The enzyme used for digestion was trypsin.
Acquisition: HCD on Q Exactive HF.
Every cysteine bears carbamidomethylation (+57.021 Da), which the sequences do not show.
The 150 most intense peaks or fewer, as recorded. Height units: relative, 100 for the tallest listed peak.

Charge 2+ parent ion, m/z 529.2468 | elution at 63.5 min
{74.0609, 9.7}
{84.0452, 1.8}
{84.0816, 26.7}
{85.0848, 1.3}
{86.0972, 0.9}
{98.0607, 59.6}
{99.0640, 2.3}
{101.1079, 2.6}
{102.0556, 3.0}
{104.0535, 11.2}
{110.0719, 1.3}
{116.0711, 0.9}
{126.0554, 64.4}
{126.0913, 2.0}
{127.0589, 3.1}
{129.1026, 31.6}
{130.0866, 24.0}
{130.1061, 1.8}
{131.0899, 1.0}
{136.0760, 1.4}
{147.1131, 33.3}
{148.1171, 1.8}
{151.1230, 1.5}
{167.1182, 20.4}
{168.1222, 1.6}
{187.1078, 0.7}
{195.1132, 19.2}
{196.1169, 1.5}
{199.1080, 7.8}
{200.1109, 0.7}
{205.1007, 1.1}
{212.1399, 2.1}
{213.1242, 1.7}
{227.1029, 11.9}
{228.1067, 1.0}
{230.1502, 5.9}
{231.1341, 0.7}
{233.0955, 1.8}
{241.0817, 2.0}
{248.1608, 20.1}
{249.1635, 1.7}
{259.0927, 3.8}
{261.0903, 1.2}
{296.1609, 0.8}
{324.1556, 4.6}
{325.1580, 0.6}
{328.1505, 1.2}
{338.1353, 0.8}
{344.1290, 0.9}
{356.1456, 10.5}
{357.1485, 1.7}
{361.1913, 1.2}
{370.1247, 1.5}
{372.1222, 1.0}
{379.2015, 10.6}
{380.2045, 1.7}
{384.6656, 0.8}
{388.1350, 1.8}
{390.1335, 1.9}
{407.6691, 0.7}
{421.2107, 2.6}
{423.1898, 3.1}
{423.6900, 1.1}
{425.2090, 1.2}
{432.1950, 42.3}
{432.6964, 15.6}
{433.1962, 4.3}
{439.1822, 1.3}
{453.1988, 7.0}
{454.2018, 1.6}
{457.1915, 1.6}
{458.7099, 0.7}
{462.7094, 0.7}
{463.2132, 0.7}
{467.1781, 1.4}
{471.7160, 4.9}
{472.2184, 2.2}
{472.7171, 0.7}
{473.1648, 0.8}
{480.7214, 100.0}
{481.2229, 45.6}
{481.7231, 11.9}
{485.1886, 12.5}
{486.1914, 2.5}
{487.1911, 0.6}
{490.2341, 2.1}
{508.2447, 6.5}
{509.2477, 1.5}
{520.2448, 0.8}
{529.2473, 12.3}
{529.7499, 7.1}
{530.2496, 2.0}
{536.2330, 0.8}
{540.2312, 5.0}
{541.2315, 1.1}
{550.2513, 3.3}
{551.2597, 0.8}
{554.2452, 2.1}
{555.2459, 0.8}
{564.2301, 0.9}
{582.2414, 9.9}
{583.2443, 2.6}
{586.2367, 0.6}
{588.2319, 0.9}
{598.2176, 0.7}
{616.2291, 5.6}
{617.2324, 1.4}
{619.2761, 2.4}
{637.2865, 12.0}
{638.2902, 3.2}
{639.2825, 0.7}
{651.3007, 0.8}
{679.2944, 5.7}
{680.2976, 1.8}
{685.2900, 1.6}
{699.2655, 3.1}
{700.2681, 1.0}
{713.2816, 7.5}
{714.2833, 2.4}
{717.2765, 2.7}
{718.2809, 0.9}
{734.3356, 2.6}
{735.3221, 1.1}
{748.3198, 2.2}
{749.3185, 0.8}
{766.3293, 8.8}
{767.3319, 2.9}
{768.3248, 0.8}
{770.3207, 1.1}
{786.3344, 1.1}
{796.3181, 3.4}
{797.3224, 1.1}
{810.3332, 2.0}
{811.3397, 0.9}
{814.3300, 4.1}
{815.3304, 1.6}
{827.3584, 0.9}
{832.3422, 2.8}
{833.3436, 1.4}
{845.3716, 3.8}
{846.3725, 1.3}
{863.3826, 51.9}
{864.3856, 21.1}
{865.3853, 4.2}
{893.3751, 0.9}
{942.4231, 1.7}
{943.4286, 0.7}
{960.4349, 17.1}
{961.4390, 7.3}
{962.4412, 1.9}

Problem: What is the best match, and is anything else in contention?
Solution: PPPEEEMTK
Assignment confidence: 99%
Could also be: -

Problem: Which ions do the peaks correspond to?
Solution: 147.1131: y1 | 248.1608: y2 | 379.2015: y3 | 508.2447: y4 | 637.2865: y5 | 766.3293: y6 | 863.3826: y7 | 432.1950: y7++ | 960.4349: y8 | 480.7214: y8++ | 195.1132: b2 | 421.2107: b4 | 550.2513: b5 | 679.2944: b6 | 810.3332: b7 | 129.1026: y1-H2O | 130.0866: y1-NH3 | 230.1502: y2-H2O | 231.1341: y2-NH3 | 361.1913: y3-H2O | 490.2341: y4-H2O | 619.2761: y5-H2O | 748.3198: y6-H2O | 845.3716: y7-H2O | 423.1898: y7-H2O++ | 942.4231: y8-H2O | 471.7160: y8-H2O++ | 893.3751: b8-H2O | 167.1182: a2 | 651.3007: a6 | 520.2448: parent-H2O++ | 529.2473: parent++ | 199.1080: int PE-CO | 205.1007: int MT-CO | 227.1029: int PE | 233.0955: int MT | 241.0817: int EE-H2O | 259.0927: int EE | 261.0903: int EM | 324.1556: int PPE | 338.1353: int PEE-H2O | 356.1456: int PEE | 370.1247: int EEE-H2O | 372.1222: int EEM-H2O | 388.1350: int EEE | 390.1335: int EEM | 453.1988: int PPEE | 485.1886: int PEEE | 582.2414: int PPEEE | 616.2291: int PEEEM | 713.2816: int PPEEEM | 717.2765: int PEEEMT | 74.0609: immonium T | 84.0452: immonium E-H2O | 84.0816: immonium K-NH3 | 101.1079: immonium K | 102.0556: immonium E | 104.0535: immonium M | 85.0848: immonium K-NH3 iso1 | 130.1061: y1-H2O iso1 | 131.0899: y1-NH3 iso1 | 148.1171: y1 iso1 | 168.1222: a2 iso1 | 196.1169: b2 iso1 | 200.1109: int PE-CO iso1 | 228.1067: int PE iso1 | 249.1635: y2 iso1 | 325.1580: int PPE iso1 | 357.1485: int PEE iso1 | 380.2045: y3 iso1 | 423.6900: y7-H2O++ iso1 | 432.6964: y7++ iso1 | 433.1962: y7++ iso2 | 454.2018: int PPEE iso1 | 472.2184: y8-H2O++ iso1 | 472.7171: y8-H2O++ iso2 | 481.2229: y8++ iso1 | 481.7231: y8++ iso2 | 486.1914: int PEEE iso1 | 487.1911: int PEEE iso2 | 509.2477: y4 iso1 | 529.7499: parent++ iso1 | 530.2496: parent++ iso2 | 551.2597: b5 iso1 | 583.2443: int PPEEE iso1 | 617.2324: int PEEEM iso1 | 638.2902: y5 iso1 | 680.2976: b6 iso1 | 714.2833: int PPEEEM iso1 | 718.2809: int PEEEMT iso1 | 749.3185: y6-H2O iso1 | 767.3319: y6 iso1 | 811.3397: b7 iso1 | 846.3725: y7-H2O iso1 | 864.3856: y7 iso1 | 865.3853: y7 iso2 | 943.4286: y8-H2O iso1 | 961.4390: y8 iso1 | 962.4412: y8 iso2